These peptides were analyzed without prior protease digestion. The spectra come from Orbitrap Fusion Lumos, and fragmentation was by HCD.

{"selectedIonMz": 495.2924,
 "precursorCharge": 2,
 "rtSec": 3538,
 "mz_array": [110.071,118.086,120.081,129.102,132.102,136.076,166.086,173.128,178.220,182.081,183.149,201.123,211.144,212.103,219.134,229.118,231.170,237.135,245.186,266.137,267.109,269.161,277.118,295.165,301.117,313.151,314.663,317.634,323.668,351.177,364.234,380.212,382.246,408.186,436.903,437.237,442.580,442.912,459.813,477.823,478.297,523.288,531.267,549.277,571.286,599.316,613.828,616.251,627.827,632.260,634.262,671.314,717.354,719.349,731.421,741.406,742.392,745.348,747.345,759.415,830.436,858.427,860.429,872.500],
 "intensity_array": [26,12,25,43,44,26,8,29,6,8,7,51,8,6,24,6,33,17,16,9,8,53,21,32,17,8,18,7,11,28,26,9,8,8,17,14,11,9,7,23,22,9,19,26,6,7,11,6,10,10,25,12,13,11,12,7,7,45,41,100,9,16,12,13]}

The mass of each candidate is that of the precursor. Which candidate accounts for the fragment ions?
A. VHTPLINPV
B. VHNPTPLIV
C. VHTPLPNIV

Answer: B, VHNPTPLIV.

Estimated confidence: high, 99%
Assigned peaks: {"118.086": "y1+ +V", "231.170": "y2+ +I", "237.135": "b2+ +VH", "351.177": "b3+ +N", "549.277": "b5+ +PT", "323.668": "b6++ +P", "759.415": "b7+ +L", "380.212": "b7++", "872.500": "b8+ +I", "531.267": "b5-H2O+", "266.137": "b5-H2O++", "314.663": "b6-H2O++", "741.406": "b7-H2O+", "742.392": "b7-NH3+", "731.421": "a7+", "313.151": "int. NPT", "110.071": "imm(H)"}